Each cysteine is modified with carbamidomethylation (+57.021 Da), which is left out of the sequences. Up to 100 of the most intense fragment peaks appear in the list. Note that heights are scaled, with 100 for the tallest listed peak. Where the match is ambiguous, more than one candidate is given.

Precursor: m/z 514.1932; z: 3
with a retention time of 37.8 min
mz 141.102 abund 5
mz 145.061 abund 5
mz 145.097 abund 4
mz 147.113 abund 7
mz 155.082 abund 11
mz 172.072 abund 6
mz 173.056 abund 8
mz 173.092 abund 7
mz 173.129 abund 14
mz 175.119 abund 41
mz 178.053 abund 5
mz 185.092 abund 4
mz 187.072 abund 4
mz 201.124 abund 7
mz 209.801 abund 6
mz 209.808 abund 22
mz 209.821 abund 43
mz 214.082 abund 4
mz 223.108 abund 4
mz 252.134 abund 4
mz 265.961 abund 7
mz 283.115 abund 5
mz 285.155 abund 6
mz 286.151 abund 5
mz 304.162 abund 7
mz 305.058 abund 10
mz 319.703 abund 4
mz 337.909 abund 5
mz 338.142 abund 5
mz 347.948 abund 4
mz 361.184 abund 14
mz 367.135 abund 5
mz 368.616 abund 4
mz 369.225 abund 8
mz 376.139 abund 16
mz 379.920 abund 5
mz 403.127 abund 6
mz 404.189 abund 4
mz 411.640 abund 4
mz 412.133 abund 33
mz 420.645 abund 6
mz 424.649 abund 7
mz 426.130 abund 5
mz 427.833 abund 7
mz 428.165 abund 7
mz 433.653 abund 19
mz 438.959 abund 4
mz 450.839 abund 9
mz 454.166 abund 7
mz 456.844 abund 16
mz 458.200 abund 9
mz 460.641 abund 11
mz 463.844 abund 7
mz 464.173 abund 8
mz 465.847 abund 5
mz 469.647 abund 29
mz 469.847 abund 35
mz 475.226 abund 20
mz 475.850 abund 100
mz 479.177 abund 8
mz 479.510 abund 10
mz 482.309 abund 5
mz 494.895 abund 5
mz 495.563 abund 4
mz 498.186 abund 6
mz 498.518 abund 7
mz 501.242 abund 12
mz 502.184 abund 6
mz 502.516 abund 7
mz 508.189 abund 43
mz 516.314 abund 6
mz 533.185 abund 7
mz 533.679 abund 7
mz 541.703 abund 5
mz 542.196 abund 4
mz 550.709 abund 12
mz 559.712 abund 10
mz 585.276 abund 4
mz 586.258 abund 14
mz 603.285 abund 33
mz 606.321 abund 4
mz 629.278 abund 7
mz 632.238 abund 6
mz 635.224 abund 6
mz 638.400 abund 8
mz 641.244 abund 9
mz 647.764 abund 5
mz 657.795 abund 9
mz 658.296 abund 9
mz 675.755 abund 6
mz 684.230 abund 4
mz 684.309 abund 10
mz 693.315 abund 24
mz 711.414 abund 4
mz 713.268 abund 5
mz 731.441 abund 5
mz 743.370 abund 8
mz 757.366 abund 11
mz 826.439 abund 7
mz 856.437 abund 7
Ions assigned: 145.06 [a2+] | 173.06 [b2+] | 175.12 [y1+] | 286.15 [y2-H2O+] | 304.16 [y2+] | 361.18 [y3+] | 427.83 [y11+++] | 428.17 [y11+++ isotope] | 456.84 [y12+++] | 458.20 [y4-NH3+] | 475.23 [y4+] | 475.85 [y13+++] | 508.19 [precursor-H2O+++] | 550.71 [y10-H2O++] | 559.71 [y10++] | 585.28 [y5-H2O+] | 586.26 [y5-NH3+] | 603.29 [y5+] | 632.24 [y11-H2O++] | 641.24 [y11++] | 675.76 [y12-H2O++] | 713.27 [y13++]
Match: DGSYSAFGDQNGER and a calcium ion in place of two protons (+37.947 Da), position not fixed by the fragments
Conf.: 0.90
Neutral mass: 1539.558 Da

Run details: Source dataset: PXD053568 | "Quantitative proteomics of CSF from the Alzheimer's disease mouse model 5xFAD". The analysed material came from Mus musculus. Experimental condition: material: cerebrospinal fluid. Peptides were produced with trypsin as the protease. The instrument in this experiment was Q Exactive HF; ions were fragmented by HCD.